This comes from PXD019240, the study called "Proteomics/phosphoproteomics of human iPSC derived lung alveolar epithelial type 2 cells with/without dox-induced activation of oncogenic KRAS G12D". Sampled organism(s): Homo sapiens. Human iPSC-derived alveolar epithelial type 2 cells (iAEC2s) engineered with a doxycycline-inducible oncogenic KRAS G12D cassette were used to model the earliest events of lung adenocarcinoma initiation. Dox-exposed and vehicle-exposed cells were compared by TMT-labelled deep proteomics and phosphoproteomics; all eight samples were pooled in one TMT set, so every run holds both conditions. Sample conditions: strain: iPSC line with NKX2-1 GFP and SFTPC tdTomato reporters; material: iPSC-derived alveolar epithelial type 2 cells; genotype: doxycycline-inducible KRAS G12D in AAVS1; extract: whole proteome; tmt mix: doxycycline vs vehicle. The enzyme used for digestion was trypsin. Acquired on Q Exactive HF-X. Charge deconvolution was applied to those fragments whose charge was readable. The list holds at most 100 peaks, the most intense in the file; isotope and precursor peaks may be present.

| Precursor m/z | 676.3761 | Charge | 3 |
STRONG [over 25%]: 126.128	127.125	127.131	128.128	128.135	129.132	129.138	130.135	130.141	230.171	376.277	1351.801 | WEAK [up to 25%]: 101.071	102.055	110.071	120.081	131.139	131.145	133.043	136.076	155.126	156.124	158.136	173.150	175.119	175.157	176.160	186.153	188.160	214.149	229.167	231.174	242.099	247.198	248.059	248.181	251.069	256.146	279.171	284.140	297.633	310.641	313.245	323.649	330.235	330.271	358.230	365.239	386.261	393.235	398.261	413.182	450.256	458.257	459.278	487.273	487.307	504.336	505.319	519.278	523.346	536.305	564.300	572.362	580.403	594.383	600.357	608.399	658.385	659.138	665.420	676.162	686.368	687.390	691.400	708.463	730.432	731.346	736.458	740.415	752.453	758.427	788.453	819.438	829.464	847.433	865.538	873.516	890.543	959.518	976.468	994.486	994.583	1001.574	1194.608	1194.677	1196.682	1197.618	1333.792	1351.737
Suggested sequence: (tmt)-PAPLQHQMDIYQK(tmt)
How sure: probable
Other possibilities: n/a
Calculated monoisotopic mass: 2026.1076 Da; Mass error: -0.5 ppm; Explained intensity: 69%; Peptide ends: one end was not made by the enzyme
Fragment ions: 101.071 immonium Q, 110.071 immonium H, 126.128 tag reporter, 127.125 tag reporter, 127.131 tag reporter, 128.128 tag reporter, 128.135 tag reporter, 129.132 tag reporter, 129.138 tag reporter, 130.135 tag reporter, 130.141 tag reporter, 131.139 tag reporter, 131.145 tag reporter, 136.076 immonium Y, 230.171 cleaved tag, 231.174 cleaved tag isotope, 376.277 y1, 398.261 b2, 487.307 y2-NH3, 504.336 y2, 580.403 a4, 608.399 b4, 708.463 a5, 736.458 b5, 873.516 b6, 1001.574 b7